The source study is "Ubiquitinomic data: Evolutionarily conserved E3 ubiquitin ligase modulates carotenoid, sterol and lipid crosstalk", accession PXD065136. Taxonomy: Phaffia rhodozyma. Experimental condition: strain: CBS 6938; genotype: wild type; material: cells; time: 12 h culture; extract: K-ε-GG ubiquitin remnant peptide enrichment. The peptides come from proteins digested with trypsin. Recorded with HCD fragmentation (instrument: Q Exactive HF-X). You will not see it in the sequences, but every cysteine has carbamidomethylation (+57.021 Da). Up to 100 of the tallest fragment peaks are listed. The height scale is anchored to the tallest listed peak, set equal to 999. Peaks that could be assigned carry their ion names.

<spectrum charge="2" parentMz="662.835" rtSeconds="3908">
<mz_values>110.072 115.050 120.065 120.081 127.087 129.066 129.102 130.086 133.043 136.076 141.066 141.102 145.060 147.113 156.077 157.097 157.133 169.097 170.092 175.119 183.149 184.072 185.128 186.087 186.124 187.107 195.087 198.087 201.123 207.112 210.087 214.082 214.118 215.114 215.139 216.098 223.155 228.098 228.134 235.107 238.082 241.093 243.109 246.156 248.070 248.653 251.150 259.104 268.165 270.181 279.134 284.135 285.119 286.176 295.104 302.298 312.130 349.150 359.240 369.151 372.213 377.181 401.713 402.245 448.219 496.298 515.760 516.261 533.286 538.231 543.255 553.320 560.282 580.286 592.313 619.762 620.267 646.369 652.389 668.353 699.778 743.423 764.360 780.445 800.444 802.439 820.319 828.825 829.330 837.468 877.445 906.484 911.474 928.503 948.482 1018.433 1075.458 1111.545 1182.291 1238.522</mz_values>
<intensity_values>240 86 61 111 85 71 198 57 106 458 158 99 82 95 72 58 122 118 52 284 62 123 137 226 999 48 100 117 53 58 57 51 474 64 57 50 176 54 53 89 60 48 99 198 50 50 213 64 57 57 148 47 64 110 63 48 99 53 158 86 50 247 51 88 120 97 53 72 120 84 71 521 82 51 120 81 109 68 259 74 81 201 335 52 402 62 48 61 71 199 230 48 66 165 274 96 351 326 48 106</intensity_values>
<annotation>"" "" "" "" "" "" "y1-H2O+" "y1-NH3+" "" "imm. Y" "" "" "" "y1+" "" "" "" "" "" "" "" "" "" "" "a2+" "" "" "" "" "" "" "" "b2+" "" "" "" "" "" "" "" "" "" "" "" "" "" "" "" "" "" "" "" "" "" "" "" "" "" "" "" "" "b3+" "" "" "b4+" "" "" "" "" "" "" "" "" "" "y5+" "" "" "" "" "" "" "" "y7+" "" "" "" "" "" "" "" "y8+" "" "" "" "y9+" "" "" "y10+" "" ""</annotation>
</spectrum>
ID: NVYAIGDNSMIK, firm
Chemical formula: C57H93N15O19S
Cleavages seen: 6 of 11
From protein: NADH-dehydrogenase (Ubiquinone) (A0A0F7SRV2)
Position in protein: 376-387
Precursor neutral mass: 1323.655 Da
Stretches of unproven order: N1-V2, G6-D7, N8-I11